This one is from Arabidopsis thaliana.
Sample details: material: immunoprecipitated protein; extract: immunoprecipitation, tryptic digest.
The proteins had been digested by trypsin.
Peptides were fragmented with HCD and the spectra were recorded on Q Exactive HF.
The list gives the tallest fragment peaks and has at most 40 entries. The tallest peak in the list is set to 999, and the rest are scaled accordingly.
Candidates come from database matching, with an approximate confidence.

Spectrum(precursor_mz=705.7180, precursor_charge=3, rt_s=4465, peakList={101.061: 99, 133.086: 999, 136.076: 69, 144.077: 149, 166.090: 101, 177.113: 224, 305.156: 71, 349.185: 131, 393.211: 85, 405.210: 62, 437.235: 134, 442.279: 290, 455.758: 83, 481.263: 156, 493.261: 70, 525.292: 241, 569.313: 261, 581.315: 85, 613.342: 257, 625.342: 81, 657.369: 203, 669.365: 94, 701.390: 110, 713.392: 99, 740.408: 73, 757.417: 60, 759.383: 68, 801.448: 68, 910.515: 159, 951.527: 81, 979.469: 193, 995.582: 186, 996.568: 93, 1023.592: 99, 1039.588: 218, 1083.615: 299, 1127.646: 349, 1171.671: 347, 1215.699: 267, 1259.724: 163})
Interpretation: LRQENVVALLGYCVDGPLR
Est. probability: 0.90
Chemical formula: C93H155N27O27S | Share of listed intensity explained: 15% | Backbone bonds with an ion: 6 of 18 | Observed mass: 2114.132 Da
Interpreted peaks:
136.076	immonium Y
442.279	y4
455.758	b8++
740.408	b6
759.383	y7
910.515	b8
979.469	y9
1023.592	b9